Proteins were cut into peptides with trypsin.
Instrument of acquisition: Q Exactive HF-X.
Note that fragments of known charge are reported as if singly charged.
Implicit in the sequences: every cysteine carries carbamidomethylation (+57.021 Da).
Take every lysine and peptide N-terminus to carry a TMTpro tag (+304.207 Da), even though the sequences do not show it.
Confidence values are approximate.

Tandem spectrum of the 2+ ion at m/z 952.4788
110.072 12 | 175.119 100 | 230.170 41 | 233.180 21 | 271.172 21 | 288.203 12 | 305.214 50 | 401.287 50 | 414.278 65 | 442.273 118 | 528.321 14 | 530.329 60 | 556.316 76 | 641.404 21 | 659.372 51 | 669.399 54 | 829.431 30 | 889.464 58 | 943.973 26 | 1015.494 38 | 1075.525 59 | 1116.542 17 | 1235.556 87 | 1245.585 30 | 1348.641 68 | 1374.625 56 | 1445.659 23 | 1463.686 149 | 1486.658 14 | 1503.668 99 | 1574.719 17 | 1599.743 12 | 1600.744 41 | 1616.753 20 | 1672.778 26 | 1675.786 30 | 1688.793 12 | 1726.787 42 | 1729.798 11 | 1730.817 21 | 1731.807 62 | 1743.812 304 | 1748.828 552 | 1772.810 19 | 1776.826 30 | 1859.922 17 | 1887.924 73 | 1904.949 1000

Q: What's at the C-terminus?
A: Arginine, R.

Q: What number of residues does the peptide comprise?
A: 13 residues.

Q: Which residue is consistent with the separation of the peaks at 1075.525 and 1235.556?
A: The spacing comes out at 160.031. That corresponds to cysteine (C) with carbamidomethylation, residue mass 160.031.

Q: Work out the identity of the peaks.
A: 175.12 (y1), 288.20 (y2), 401.29 (y3), 530.33 (y4), 659.37 (y5), 889.46 (y7), 1075.53 (y9), 1235.56 (y10), 1348.64 (y11), 442.27 (b1), 556.32 (b2), 669.40 (b3), 829.43 (b4), 1015.49 (b6), 1116.54 (b7), 1245.59 (b8), 1374.63 (b9), 1503.67 (b10), 1616.75 (b11), 1445.66 (y12-NH3), 414.28 (a1), 528.32 (a2), 641.40 (a3), 943.97 (p-NH3^2), 110.07 (imm. H), 305.21 (cleaved tag)

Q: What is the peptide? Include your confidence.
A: HNLCGETEEELIR
ID confidence: firm
Competing matches: none close

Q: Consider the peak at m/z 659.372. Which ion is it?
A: Assignment for m/z 659.372: y5, i.e. the last 5 residues (EELIR), charge 1+.